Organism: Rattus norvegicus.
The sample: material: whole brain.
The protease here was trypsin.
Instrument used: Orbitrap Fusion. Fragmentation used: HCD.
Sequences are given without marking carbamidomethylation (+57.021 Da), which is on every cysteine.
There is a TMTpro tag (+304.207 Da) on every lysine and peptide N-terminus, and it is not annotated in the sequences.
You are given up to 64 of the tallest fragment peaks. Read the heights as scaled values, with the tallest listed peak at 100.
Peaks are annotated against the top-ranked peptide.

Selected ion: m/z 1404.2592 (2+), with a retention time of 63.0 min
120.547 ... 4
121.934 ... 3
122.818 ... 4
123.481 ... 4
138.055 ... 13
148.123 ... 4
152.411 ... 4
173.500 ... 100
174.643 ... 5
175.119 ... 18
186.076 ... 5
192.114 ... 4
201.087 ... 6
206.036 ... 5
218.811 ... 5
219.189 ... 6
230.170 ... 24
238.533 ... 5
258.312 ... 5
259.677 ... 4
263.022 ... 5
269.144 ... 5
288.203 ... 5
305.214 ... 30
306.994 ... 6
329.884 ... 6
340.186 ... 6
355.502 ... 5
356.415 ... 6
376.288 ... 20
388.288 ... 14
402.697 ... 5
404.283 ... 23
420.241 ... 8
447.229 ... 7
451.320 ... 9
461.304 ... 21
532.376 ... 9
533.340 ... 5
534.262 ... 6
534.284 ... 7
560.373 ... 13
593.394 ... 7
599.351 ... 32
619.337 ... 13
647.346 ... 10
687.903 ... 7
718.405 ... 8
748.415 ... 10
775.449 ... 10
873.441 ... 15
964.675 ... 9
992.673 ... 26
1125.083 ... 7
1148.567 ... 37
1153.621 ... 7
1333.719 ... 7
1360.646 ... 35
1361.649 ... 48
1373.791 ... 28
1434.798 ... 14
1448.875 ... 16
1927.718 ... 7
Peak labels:
175.119  y1
305.214  intact tag
340.186  int. PEL
376.288  a1
404.283  b1
447.229  y5
461.304  b2
532.376  a3
534.262  y6
560.373  b3
647.346  y7
873.441  y9
964.675  a4
992.673  b4
1148.567  y11
1360.646  y13
1361.649  y13 13C
Top candidate: VGVKPVGSDPDFQPELSGAGSR 99%
Calculated monoisotopic mass: 2806.5111 Da; Share of listed intensity explained: 42%; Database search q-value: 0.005; Source protein: Thioredoxin-like protein 1 (Txnl1, Q920J4); Location: 2-23; Taxon: Rattus norvegicus; Precursor neutral mass: 2806.504 Da; Order taken from the database: P5-D9, P10-D11, F12-Q13, P14-E15, G18-S21